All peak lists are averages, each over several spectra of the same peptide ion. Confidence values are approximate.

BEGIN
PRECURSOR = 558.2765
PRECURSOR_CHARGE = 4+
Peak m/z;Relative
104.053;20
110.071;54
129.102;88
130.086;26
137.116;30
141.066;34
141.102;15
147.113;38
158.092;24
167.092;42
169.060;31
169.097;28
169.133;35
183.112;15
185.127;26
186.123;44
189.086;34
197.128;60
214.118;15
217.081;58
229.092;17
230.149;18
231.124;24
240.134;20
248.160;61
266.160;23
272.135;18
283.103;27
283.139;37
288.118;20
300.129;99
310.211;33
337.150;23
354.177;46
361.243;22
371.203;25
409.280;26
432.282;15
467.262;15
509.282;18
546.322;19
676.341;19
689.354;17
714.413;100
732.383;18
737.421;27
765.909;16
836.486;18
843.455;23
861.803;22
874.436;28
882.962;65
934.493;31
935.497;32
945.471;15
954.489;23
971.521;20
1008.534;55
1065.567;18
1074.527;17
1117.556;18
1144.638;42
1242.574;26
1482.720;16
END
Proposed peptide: PVIVVDGSGM(+15.99)QC(+57.02)QEPANALTK 0.99
PTMs: oxidation on M10 and carbamidomethylation on C12; Molecular formula: C93H156N26O33S2; Calculated mass: 2229.0770 Da; Residues whose order the peaks leave open: P1-V2, V5-Q13, P15-A16
Assigned peaks:
mz,ion
104.053,immonium M
129.102,y1-H2O
130.086,y1-NH3
147.113,y1
169.133,a2
197.128,b2
230.149,y2-H2O
248.160,y2
283.139,internal-PAN
310.211,b3
354.177,internal-PANA
361.243,y3
409.280,b4
432.282,y4
467.262,internal-PANAL
546.322,y5
714.413,y7
843.455,y8
954.489,y9-NH3

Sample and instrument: The sample was taken from Escherichia coli. Fragmentation: HCD.